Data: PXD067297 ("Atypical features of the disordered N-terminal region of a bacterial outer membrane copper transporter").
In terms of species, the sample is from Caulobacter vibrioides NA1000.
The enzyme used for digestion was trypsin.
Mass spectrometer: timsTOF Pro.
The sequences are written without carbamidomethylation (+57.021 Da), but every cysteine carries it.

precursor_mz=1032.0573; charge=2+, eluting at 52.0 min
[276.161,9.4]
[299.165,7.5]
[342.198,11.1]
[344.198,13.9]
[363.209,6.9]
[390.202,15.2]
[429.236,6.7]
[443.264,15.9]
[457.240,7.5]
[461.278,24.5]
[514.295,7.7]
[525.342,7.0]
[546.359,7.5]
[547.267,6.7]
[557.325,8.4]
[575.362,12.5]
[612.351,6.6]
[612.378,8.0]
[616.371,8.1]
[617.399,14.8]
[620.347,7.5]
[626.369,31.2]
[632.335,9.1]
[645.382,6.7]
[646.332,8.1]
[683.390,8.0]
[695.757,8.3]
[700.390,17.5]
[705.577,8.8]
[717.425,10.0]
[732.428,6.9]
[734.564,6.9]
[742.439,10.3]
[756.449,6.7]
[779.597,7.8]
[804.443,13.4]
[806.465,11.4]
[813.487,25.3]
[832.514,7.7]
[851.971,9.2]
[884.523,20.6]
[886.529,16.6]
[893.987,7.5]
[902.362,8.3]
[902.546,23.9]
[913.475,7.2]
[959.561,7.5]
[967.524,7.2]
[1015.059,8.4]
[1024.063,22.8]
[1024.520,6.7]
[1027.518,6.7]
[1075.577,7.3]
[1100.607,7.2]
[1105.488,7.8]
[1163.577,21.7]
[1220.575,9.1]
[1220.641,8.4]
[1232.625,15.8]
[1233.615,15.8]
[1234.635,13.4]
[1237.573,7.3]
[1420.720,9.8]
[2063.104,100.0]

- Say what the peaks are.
  - 276.161: y2 +TR
- 390.202: y3 +N
- 616.371: y5 +LI
- 717.425: y6 +T
- 804.443: y7 +S
- 1232.625: y12
- 461.278: b4
- 732.428: b7 +LAS
- 902.546: b9 +VA
- 959.561: b10 +G
- 700.390: y6-NH3
- 344.198: b3-H2O
- 443.264: b4-H2O
- 813.487: b8-H2O
- 884.523: b9-H2O
- 2063.104: precursor

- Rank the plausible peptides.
  FLTVLASVAGDGQSTLINTR
Probability: 99%

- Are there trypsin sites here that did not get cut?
  The peptide contains none.

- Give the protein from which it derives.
  TonB-dependent receptor (CCNA_03249, A0A0H3CBW4), residues 459 to 478.

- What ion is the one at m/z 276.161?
  That's y2 at m/z 276.161, in other words the last 2 residues (TR), charge 1+.

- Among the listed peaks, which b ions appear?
  b4, b7, b9 and b10.